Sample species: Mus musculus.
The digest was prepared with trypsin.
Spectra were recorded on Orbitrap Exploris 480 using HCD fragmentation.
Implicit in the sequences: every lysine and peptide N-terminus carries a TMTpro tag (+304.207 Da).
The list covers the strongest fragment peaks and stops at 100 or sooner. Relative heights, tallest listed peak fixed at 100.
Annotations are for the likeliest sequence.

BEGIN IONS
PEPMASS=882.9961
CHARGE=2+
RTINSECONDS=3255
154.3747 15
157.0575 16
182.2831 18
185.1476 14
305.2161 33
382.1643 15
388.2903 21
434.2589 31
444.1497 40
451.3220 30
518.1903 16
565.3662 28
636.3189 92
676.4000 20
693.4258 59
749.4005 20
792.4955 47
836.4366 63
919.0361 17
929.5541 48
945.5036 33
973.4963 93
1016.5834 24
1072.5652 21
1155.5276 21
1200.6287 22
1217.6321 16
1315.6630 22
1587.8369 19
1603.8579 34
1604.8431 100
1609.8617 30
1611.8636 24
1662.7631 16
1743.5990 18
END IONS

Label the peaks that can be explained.
451.3220,y_1 +K
565.3662,y_2 +N
693.4258,y_3 +Q
792.4955,y_4 +V
929.5541,y_5 +H
1016.5834,y_6 +S
434.2589,b_1 +E
636.3189,b_3 +SD
749.4005,b_4 +L
836.4366,b_5 +S
973.4963,b_6 +H
1072.5652,b_7 +V
1200.6287,b_8 +Q
676.4000,y_3-NH3
945.5036,a_6
305.2161,intact tag

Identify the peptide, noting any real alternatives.
ESDLSHVQNK
Conf.: secure
Not ruled out: none

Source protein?
Heterogeneous nuclear ribonucleoprotein Q (Hnrnpr, Q8VHM5), residues 85 to 94.